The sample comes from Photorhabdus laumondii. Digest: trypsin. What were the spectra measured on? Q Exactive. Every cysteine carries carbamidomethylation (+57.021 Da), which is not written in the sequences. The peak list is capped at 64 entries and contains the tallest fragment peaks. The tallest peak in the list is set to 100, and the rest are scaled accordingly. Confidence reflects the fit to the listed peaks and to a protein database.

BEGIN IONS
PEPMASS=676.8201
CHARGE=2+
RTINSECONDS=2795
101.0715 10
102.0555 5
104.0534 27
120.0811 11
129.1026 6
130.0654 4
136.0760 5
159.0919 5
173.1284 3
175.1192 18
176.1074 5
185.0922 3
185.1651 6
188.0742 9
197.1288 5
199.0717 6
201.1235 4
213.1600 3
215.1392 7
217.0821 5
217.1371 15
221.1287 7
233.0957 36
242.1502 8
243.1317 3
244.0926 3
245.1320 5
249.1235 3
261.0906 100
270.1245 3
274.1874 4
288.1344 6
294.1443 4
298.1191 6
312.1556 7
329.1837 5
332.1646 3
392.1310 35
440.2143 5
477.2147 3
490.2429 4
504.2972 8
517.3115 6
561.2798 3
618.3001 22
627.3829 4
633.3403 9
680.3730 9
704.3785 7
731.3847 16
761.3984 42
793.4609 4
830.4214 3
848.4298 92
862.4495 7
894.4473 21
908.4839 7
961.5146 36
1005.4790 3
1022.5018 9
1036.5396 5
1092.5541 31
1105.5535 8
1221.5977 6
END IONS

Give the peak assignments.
{"y(1)": 175.12, "y(2)": 274.19, "y(4)": 504.30, "y(5)": 633.34, "y(6)": 704.38, "y(7)": 761.40, "y(8)": 848.43, "y(9)": 961.51, "y(10)": 1092.55, "y(11)": 1221.60, "b(2)": 261.09, "b(3)": 392.13, "y(8)-H2O": 830.42, "a(2)": 233.10, "int. LS-CO": 173.13, "int. LS": 201.12, "int. ML-CO": 217.14, "int. ML": 245.13, "int. LSGA": 329.18, "int. MLS": 332.16, "imm. E": 102.06, "imm. M": 104.05}

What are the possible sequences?
MEMLSGAEMVVR, confident
Likely also present: ESLQYLGAWER, charge 2, m/z 676.34; its peaks: b(2) 217.08, y(3) 490.24, y(4) 561.28, y(5) 618.30, y(6) 731.38, y(7) 894.45, y(8) 1022.50